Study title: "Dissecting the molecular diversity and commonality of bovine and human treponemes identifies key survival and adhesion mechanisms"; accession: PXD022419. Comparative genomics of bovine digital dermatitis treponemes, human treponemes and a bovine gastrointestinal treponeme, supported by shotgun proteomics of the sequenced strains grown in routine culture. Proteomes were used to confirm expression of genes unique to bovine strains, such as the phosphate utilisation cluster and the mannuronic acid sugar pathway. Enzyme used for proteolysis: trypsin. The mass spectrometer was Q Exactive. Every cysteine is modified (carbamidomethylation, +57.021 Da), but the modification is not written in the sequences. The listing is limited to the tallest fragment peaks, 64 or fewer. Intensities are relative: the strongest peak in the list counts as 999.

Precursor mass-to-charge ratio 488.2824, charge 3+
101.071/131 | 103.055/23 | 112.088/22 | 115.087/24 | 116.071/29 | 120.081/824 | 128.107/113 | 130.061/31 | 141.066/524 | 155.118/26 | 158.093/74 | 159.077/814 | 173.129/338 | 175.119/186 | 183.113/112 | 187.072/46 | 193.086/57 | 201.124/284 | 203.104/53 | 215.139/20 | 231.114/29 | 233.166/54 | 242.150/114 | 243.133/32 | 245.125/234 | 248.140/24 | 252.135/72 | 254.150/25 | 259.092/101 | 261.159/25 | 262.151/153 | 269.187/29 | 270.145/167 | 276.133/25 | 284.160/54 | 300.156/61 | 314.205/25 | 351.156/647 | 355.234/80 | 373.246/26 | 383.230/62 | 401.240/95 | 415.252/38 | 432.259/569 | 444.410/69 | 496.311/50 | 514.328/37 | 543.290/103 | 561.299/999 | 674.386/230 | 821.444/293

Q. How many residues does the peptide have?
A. 13 residues in total.

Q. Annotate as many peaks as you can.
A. 175.119 is y1 +R, 262.151 is y2 +S, 432.259 is y4 +GI, 561.299 is y5 +E, 674.386 is y6 +I, 821.444 is y7 +F, 201.124 is b2 +VT, 401.240 is b4 +SL, 514.328 is b5 +L, 158.093 is y1-NH3, 245.125 is y2-NH3, 543.290 is y5-H2O, 183.113 is b2-H2O, 270.145 is b3-H2O, 383.230 is b4-H2O, 496.311 is b5-H2O, 173.129 is a2, 373.246 is a4, 159.077 is int. EG-CO, 187.072 is int. EG, 215.139 is int. IE-CO, 233.166 is int. FI-CO, 242.150 is int. LQ, 243.133 is int. IE, 248.140 is int. QF-CO, 261.159 is int. FI, 276.133 is int. QF, 300.156 is int. IEG, 314.205 is int. SLL, 355.234 is int. LLQ, 101.071 is imm(Q), 112.088 is imm(R-NH3), 120.081 is imm(F)

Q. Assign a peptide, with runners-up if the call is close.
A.
* VTSLLQFIEGISR (99%)

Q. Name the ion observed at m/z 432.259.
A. The signal at m/z 432.259 corresponds to y4, namely the last 4 residues (GISR), charge 1+.

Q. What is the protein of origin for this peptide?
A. Methyl-accepting chemotaxis protein (HMPREF9195_00703, A0AA87TFD2, Treponema medium), residues 61 to 73.

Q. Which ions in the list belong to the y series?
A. y1, y2, y4, y5, y6 and y7.